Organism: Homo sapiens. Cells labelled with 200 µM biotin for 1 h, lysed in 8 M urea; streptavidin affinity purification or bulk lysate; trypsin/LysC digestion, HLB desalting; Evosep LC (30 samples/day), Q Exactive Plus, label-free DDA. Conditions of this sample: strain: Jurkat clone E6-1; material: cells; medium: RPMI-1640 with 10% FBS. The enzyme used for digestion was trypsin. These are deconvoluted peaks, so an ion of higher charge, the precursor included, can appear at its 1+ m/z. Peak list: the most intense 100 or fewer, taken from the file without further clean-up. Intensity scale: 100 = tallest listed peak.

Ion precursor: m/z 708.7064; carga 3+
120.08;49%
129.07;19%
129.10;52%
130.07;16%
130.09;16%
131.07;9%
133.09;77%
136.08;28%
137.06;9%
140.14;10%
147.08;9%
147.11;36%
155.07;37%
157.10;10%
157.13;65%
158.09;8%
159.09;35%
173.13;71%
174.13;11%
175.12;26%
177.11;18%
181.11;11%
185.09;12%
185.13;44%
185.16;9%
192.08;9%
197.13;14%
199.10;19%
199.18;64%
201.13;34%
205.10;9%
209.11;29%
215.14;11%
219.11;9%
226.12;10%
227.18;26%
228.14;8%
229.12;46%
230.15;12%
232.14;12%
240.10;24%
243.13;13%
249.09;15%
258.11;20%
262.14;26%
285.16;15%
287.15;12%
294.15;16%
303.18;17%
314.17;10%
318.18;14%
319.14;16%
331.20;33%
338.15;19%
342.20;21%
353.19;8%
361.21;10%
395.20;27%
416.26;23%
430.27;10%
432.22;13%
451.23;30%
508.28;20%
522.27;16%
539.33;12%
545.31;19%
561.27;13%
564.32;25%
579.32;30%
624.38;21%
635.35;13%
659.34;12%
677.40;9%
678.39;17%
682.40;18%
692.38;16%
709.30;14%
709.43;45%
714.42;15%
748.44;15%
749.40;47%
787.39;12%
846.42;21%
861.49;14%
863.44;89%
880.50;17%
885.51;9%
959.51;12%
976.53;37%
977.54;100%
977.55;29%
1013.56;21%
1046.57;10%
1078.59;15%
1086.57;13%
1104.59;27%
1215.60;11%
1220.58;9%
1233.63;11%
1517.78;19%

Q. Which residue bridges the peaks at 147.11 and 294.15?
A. Observed 147.04, residue mass 147.04, matched to methionine (M) with oxidation.

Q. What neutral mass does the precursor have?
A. 2123.097 Da, calculated as (m/z − 1.00728) × 3.

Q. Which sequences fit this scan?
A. IIAHELAHQWFGNLVTM[Oxidation]K (confidence 0.99)

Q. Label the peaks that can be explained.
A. 147.11 y1, 294.15 y2, 395.20 y3, 227.18 b2, 564.32 b5, 677.40 b6, 748.44 b7, 885.51 b8, 1013.56 b9, 1517.78 b13, 129.10 y1-H2O, 130.09 y1-NH3, 230.15 y2-CH4SO, 331.20 y3-CH4SO, 430.27 y4-CH4SO, 714.42 y7-CH4SO, 861.49 y8-CH4SO, 199.18 a2, 120.08 imm F, 159.09 imm W

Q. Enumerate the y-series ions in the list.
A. y1, y2 and y3.